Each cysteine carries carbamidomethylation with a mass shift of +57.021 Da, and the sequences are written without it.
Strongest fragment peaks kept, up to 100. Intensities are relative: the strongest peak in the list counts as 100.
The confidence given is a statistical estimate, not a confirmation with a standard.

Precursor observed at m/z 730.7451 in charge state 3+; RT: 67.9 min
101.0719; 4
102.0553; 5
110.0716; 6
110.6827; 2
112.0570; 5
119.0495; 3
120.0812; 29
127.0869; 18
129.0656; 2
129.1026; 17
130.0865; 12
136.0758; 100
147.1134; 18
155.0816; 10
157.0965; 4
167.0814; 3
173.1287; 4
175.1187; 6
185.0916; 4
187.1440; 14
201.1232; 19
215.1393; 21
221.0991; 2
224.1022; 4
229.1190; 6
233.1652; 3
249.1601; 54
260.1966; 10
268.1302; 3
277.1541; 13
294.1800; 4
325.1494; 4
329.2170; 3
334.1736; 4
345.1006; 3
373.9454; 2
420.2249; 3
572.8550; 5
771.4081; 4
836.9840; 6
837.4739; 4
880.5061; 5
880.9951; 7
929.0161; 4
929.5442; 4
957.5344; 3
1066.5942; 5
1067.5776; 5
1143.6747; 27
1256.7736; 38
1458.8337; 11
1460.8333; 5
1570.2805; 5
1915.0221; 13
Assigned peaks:
m/z 147.1134: y1 +K
m/z 260.1966: y2 +L
m/z 187.1440: y3²⁺ +L
m/z 1143.6747: y9
m/z 1256.7736: y10 +I
m/z 1458.8337: y12 +SD
m/z 836.9840: y14²⁺ +TI
m/z 880.5061: y15²⁺ +S
m/z 929.0161: y16²⁺ +P
m/z 957.5344: y17²⁺ +G
m/z 277.1541: b2 +LY
m/z 334.1736: b3 +G
m/z 129.1026: y1-H2O
m/z 130.0865: y1-NH3
m/z 249.1601: a2
m/z 127.0869: internal GP-CO
m/z 155.0816: internal GP
m/z 157.0965: internal PS-CO
m/z 167.0814: internal PS-H2O
m/z 173.1287: internal IS-CO
m/z 185.0916: internal PS
m/z 201.1232: internal IS
m/z 215.1393: internal TI
m/z 229.1190: internal DI
m/z 101.0719: immonium Q
m/z 102.0553: immonium E
m/z 120.0812: immonium F
m/z 136.0758: immonium Y
Ranking:
#1 LYGPSTISDIPIRFEQLLK, high, 99%
Modified residues: none
Elemental formula: C102H164N24O29
Error: +1.8 ppm
Share of listed intensity explained: 81%
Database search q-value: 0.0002
From protein: ATPase AAA (TPE_0958, S6A898)
Residues: 129-147
Measured neutral mass: 2189.213 Da
Order not fixed by the main ion series: L1-Y2, T6-I7, S8-D9, P11-Q16

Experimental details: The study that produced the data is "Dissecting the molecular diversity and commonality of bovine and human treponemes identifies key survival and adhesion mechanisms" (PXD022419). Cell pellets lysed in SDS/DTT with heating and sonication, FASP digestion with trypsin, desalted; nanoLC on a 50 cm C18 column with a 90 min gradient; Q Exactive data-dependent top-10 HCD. Recorded for this sample: organism: Treponema pedis; material: cell pellet. Protein cleavage by trypsin. The instrument in this experiment was Q Exactive.